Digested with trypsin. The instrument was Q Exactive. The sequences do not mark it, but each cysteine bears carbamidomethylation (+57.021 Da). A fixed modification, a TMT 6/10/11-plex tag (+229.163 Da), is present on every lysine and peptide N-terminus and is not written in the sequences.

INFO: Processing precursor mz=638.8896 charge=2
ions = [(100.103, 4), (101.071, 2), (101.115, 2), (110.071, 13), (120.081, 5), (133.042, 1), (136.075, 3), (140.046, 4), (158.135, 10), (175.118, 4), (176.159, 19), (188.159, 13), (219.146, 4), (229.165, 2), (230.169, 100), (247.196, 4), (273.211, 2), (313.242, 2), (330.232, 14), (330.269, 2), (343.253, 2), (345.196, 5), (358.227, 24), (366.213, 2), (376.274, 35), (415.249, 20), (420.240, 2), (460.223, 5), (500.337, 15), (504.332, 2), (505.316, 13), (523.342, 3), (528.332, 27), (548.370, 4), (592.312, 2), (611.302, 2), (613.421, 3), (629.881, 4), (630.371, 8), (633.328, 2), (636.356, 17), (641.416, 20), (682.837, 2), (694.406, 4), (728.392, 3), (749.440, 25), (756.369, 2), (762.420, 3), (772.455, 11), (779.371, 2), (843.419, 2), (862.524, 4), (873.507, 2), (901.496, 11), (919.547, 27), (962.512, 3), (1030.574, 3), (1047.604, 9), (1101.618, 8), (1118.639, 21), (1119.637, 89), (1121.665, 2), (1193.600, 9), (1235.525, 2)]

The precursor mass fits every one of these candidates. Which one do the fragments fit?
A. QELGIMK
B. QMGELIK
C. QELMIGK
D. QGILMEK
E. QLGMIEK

D.

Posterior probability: 0.99
Explained peaks:
376.27,y1
505.32,y2
636.36,y3
749.44,y4
862.52,y5
919.55,y6
358.23,b1
415.25,b2
528.33,b3
641.42,b4
772.46,b5
901.50,b6
330.23,a1
500.34,a3
613.42,a4
873.51,a6
629.88,p-H2O(2+)
630.37,p-NH3(2+)
101.07,imm(Q)
230.17,whole tag